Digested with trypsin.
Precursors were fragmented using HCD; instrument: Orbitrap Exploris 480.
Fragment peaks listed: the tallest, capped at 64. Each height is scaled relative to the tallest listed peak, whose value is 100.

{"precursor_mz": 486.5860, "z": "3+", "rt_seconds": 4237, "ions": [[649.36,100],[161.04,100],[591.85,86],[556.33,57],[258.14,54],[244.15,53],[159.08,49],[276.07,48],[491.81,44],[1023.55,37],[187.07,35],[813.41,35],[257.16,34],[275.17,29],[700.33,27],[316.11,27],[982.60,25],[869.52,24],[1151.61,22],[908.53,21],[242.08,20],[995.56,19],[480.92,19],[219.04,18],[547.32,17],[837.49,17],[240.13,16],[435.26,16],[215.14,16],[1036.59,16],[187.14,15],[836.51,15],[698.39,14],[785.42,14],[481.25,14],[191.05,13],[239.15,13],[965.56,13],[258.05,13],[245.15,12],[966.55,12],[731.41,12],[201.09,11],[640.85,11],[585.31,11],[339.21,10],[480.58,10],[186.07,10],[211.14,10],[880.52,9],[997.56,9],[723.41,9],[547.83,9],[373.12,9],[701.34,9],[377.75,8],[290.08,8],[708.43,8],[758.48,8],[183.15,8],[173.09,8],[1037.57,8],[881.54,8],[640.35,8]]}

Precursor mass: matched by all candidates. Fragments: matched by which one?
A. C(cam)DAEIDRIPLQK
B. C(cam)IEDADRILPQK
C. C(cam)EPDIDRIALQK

A; C(cam)DAEIDRIPLQK.

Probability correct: 99%
Assigned peaks:
m/z 257.16: y2-H2O+
m/z 258.05: b2-H2O+
m/z 258.14: y2-NH3+
m/z 275.17: y2+
m/z 276.07: b2+
m/z 316.11: int. DAE
m/z 339.21: int. PLQ
m/z 377.75: y6++
m/z 435.26: y7++
m/z 480.58: prec-H2O+++
m/z 491.81: y8++
m/z 547.32: y9-H2O++
m/z 556.33: y9++
m/z 591.85: y10++
m/z 640.35: y11-H2O++
m/z 640.85: y11-NH3++
m/z 649.36: y11++
m/z 869.52: y7+
m/z 982.60: y8+